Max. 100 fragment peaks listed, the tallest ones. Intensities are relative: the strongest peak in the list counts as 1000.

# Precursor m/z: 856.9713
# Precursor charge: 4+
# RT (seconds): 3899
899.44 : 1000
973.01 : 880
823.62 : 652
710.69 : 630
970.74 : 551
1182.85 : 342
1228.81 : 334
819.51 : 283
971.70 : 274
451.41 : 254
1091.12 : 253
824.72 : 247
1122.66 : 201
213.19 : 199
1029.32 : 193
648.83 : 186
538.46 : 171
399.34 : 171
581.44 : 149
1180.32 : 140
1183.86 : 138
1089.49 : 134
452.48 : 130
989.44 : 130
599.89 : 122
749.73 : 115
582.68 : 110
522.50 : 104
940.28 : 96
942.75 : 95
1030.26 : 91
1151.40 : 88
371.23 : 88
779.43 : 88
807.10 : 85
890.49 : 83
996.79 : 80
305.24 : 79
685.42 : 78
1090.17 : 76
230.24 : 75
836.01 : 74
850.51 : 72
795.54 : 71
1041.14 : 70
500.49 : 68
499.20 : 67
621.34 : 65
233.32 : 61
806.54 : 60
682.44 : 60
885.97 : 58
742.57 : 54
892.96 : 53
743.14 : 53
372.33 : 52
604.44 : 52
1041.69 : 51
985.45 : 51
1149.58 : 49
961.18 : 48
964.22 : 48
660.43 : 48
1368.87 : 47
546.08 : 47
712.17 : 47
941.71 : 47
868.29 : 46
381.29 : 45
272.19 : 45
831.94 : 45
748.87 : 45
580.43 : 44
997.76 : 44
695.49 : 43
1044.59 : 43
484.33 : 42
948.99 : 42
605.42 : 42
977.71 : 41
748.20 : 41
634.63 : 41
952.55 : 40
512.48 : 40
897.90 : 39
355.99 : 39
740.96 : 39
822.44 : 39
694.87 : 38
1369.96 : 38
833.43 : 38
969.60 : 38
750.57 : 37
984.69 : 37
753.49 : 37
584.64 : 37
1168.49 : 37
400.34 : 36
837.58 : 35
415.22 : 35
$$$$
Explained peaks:
451.41 → y1
996.79 → y3
807.10 → y8 2+
899.44 → y10 2+
599.89 → y10 3+
973.01 → y11 2+
1029.32 → y12 2+
819.51 → y15 3+
581.44 → b2
710.69 → b3
823.62 → b4
970.74 → b5
1182.85 → b7
1368.87 → b8
942.75 → a5
824.72 → b4 isotope
997.76 → y3 isotope
1183.86 → b7 isotope
1369.96 → b8 isotope
Candidate peptides:
#1 (+304.21)-FEELFPDWIFPSESERDK(+304.21)IK(+304.21) (confident)
Modifications: a TMTpro tag on the N-terminus, a TMTpro tag on K18 and a TMTpro tag on K20 | Theoretical neutral mass: 3423.8536 Da | Precursor error: +0.7 ppm | Intensity explained: 49% | Backbone bonds with an ion: 11 of 19 | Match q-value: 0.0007 | Source protein: Mitogen-activated protein kinase 9 (Mapk9, Q9WTU6) | Location: 271-290 | Order not fixed by the main ion series: F1-E2, P6-D7, P11-S12, E13-D17, K18-I19

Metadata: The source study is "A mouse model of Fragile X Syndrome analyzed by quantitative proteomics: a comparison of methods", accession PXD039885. The specimen is from Mus musculus. Sample details: material: cerebellum; tmt mix: wild type and Fmr1 knockout. Digested with trypsin. The mass spectrometer used was Orbitrap Eclipse, with HCD as the fragmentation method. Fragment m/z values are accurate only to about 0.5.